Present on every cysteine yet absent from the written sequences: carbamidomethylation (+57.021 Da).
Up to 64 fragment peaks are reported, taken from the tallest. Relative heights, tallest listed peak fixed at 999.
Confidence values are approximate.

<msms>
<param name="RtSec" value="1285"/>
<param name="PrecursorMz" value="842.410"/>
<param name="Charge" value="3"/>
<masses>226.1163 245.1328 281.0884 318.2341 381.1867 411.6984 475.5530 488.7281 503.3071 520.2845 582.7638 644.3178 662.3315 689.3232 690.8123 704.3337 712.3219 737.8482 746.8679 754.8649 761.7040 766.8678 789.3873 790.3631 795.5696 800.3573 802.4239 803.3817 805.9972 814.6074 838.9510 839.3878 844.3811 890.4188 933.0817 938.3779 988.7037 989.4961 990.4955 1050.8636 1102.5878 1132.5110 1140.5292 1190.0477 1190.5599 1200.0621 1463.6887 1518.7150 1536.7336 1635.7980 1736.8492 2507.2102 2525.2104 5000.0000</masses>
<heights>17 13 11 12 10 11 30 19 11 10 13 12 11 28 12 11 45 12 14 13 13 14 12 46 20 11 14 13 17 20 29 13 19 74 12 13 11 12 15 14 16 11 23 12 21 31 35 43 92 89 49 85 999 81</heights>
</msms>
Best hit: KDHINCAHATSSTIVTGDDQGAVK
Certainty: fairly confident, 90%
Intensity explained: 68%
Bond coverage: 9 of 23
What each peak is:
mz,ion
226.12,b2-H2O
381.19,b3
488.73,b8 2+
712.32,b13 2+
766.87,y16-NH3 2+
789.39,y8
839.39,b7
890.42,y9
989.50,y10
1102.59,y11
1140.53,b22 2+
1190.05,b23 2+
1190.56,y23-NH3 2+
1518.72,b14-H2O
1536.73,b14
1635.80,b15
1736.85,b16
2525.21,prec

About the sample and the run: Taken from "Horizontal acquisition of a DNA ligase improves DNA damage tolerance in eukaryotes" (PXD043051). The biological source of the sample is Adineta vaga. Experimental condition: material: whole animal soluble protein extract. Enzyme: trypsin. Measurements were performed with timsTOF Pro as the instrument.